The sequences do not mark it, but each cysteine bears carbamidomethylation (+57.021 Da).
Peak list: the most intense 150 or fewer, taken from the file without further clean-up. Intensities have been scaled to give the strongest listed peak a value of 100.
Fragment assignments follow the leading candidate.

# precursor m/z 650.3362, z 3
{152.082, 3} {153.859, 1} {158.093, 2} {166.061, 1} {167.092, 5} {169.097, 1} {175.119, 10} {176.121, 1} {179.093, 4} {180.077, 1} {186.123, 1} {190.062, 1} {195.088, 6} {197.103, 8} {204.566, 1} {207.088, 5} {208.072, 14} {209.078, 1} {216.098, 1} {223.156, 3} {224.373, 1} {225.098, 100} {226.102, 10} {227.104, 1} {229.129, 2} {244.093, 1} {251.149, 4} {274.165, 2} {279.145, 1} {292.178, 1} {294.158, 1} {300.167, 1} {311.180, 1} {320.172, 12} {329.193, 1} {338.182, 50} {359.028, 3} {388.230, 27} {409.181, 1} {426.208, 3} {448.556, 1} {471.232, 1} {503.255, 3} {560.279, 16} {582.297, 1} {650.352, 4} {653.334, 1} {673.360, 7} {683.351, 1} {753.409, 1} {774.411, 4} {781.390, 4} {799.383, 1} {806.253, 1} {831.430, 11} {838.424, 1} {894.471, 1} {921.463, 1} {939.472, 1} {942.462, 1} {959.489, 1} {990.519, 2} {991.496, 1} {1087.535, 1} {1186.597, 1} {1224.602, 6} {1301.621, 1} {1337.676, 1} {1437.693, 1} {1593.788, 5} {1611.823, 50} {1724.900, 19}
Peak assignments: [(175.119, "y1"), (388.230, "y4"), (503.255, "y5"), (560.279, "y6"), (673.360, "y7"), (774.411, "y8"), (831.430, "y9"), (959.489, "y10"), (1611.823, "y17"), (1724.900, "y18"), (225.098, "b2"), (338.182, "b3"), (990.519, "b10"), (781.390, "b16 2+"), (158.093, "y1-NH3"), (229.129, "y2-NH3"), (300.167, "y3-NH3"), (942.462, "y10-NH3"), (207.088, "b2-H2O"), (320.172, "b3-H2O"), (197.103, "a2"), (223.156, "int HL-CO"), (244.093, "int GDA"), (251.149, "int HL"), (311.180, "int PGR"), (426.208, "int PGRD"), (582.297, "int PGRDVG"), (176.121, "y1 isotope"), (226.102, "b2 isotope"), (227.104, "b2 2nd isotope")]
Peptide candidates:
1. SHLPGRDVGAQGTLGDAAAR (prob. 99%)
Calculated monoisotopic mass: 1947.9875 Da | Stretches of unproven order: S1-H2, P4-A10

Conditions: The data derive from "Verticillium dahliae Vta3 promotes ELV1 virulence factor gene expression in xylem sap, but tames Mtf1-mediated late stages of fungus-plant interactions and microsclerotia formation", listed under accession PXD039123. Sample organism: Verticillium dahliae JR2. Proteolysis: trypsin. MS instrument: Q Exactive HF. The software merged each recognised isotope cluster into one peak at charge 1.